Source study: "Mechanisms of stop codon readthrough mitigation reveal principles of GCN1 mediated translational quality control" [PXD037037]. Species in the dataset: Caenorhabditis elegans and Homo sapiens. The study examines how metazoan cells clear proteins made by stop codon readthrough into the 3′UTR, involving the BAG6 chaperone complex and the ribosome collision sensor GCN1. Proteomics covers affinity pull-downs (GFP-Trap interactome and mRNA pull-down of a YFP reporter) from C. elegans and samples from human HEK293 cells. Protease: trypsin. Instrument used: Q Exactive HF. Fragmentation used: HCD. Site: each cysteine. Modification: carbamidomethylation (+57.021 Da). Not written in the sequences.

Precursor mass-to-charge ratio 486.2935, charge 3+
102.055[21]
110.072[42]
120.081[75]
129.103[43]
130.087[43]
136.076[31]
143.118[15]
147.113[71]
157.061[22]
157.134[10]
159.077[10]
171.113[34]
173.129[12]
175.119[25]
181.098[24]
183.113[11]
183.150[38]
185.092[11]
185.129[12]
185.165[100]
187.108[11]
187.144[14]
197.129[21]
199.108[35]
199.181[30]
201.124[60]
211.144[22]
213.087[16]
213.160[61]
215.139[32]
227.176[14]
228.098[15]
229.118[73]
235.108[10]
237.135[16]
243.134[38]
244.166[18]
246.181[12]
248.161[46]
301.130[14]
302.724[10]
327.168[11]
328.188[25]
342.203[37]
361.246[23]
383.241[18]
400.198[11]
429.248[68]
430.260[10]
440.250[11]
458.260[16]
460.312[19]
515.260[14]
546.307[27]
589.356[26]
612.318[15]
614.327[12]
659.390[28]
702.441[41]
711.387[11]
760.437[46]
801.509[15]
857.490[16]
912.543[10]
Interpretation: IVSSAPTVLEVITK
Match confidence: almost certain, 99%
Molecular formula: C66H117N15O21
Precursor mass error: +2.6 ppm
Bond coverage: 9 of 13
Observed mass: 1455.859 Da
Order not shown by the fragments: I1-V2, S3-A5, P6-T7
Matched peaks:
a2 185.165
y1 147.113
b2 213.160
y2 248.161
y1-NH3 130.087
y1-H2O 129.103
y6 702.441
int VLE 342.203
y5 589.356
y3 361.246
imm. E 102.055
y4 460.312
b5 458.260
y7 801.509
b5-H2O 440.250